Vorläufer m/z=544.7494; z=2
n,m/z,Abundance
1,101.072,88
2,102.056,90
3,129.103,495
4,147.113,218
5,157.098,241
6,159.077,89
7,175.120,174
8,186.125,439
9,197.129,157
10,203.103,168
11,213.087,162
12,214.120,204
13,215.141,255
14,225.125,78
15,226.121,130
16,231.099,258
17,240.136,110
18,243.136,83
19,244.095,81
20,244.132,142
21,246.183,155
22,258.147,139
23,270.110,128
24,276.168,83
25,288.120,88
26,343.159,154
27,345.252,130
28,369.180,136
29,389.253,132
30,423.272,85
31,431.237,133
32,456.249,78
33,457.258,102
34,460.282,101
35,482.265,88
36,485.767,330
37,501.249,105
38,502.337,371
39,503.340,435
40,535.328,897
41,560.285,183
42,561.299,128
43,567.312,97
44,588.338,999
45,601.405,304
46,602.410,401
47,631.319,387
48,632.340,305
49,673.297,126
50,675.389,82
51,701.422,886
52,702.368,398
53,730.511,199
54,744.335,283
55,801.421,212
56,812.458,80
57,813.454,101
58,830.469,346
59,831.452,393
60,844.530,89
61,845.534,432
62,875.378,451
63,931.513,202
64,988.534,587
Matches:
- NVMAGDYYR	90%
Modifications: none; Chemical formula: C47H69N13O15S; Calculated mass: 1087.4757 Da; Mass error: +7.9 ppm; Matched intensity: 12%; Bonds covered: 5 of 8; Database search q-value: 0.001; Neutral mass: 1087.484 Da; Order taken from the database: N1-V2, G5-D6
Peak annotations: 175.12 is y1, 186.13 is a2, 214.12 is b2, 501.25 is y3, 673.30 is y5, 744.34 is y6, 875.38 is y7
Probably mixed in: VGTELGADVVK, 2+, precursor 544.31. Ions: 147.11 is y1, 157.10 is b2, 246.18 is y2, 258.15 is b3, 345.25 is y3, 460.28 is y4, 588.34 is y6, 701.42 is y7, 830.47 is y8, 931.51 is y9, 988.53 is y10

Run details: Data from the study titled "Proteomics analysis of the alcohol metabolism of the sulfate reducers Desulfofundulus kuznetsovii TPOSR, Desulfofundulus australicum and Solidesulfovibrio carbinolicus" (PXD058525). Recorded for this sample: material: cells; genotype: wild type; treatment: electron donor: methanol; dose: 20 mM; medium: sulfate basal medium with cobalt and vitamin B12; time: mid-exponential phase. The proteins underwent trypsin digestion. Acquisition details: instrument Orbitrap Exploris 480, fragmentation HCD.